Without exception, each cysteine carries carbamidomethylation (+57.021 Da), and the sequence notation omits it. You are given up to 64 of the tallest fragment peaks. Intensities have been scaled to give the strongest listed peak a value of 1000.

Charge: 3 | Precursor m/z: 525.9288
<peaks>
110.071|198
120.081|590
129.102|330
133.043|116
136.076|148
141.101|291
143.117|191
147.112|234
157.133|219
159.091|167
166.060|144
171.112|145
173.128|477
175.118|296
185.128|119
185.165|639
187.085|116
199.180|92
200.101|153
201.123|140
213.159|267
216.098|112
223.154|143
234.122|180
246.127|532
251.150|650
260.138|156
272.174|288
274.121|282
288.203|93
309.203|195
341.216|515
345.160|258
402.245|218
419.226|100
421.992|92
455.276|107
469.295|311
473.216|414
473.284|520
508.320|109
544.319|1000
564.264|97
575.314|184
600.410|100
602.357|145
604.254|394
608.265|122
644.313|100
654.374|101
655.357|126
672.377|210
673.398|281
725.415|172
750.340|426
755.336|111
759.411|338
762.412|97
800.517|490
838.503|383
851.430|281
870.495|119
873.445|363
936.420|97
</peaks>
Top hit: CIAQMVNSQAANIR (confident)
PTMs: only the fixed ones
Molecular formula: C63H110N22O21S2
Monoisotopic mass: 1574.7657 Da
Precursor mass error: -0.7 ppm
Bond coverage: 12 of 13
Measured neutral mass: 1574.765 Da
Order not fixed by the main ion series: C1-I2
Matched peaks:
y(1) +R 175.118
y(2) +I 288.203
y(3) +N 402.245
y(4) +A 473.284
y(5) +A 544.319
y(6) +Q 672.377
y(7) +S 759.411
y(8) +N 873.445
b(2) +CI 274.121
b(3) +A 345.160
b(4) +Q 473.216
b(5) +M 604.254
y(4)-H2O 455.276
y(6)-NH3 655.357
a(1) 133.043
a(2) 246.127

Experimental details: The origin of the sample is Homo sapiens. The mass spectrometer used for acquisition was Q Exactive.